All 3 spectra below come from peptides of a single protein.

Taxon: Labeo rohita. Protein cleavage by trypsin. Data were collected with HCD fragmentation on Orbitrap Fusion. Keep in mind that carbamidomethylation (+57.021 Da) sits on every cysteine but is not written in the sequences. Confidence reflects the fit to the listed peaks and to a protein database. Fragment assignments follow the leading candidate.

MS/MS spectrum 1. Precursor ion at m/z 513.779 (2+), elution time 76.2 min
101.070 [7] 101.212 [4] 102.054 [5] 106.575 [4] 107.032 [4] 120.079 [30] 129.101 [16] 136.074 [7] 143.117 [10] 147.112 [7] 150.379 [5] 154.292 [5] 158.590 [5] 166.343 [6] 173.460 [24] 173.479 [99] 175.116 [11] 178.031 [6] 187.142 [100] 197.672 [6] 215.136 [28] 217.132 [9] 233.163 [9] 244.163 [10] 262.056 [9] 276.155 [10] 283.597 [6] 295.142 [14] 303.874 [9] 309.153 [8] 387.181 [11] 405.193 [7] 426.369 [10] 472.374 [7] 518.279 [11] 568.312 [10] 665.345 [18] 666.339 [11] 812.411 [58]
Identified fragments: y1 147.11, y2 276.16, y3 405.19, y4 518.28, y5 665.35, y6 812.41, b2 215.14, y1-H2O 129.10, y3-H2O 387.18, a2 187.14, FF internal 295.14, imm. E 102.05, imm. F 120.08
Candidate peptides:
* TLFFLEEK | 99%

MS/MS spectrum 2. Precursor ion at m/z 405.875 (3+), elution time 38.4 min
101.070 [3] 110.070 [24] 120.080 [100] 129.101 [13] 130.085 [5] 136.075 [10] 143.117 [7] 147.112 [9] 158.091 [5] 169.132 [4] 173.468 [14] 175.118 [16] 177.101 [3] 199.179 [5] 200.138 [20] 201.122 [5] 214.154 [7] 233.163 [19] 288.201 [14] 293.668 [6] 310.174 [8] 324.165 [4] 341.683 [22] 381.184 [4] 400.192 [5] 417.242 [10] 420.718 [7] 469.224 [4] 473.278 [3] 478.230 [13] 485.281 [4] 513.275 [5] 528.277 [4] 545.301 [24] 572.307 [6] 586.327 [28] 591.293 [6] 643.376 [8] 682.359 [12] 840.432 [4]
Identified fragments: y1 175.12, y2 288.20, y3 417.24, y4 545.30, y5 682.36, y5^2+ 341.68, y7 840.43, y7^2+ 420.72, y8^2+ 478.23, b7^2+ 400.19, y1-NH3 158.09, y4-NH3 528.28, y8-H2O^2+ 469.22, a2 233.16, imm. Q 101.07, imm. H 110.07, imm. F 120.08
Candidate peptides:
* FLDGTHQELR | 99%

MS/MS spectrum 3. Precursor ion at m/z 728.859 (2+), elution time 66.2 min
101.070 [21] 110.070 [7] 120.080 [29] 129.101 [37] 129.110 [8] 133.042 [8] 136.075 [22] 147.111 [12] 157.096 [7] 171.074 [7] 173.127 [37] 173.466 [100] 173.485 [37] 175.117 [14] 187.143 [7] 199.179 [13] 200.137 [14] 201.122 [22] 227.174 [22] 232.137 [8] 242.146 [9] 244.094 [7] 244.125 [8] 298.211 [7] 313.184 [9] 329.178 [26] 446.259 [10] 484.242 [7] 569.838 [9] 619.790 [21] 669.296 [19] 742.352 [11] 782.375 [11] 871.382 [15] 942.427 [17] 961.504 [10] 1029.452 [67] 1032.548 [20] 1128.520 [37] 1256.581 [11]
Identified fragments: y1 175.12, y2 232.14, y6 742.35, y7 871.38, y8 942.43, y9 1029.45, y10 1128.52, y11 1256.58, b2 201.12, b3 329.18, y11-H2O^2+ 619.79, a2 173.13, LQ internal 242.15, imm. Q 101.07, imm. F 120.08, imm. Y 136.08
Candidate peptides:
* SLQVSAEEFAYGR | 99%

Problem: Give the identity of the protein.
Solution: Unconventional myosin-Ib (H4Q32_007967, A0ABQ8MC00).

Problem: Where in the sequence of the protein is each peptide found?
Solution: SLQVSAEEFAYGR (688-700), TLFFLEEK (710-717), FLDGTHQELR (888-897).

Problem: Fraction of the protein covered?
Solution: 31/1121 residues (3%).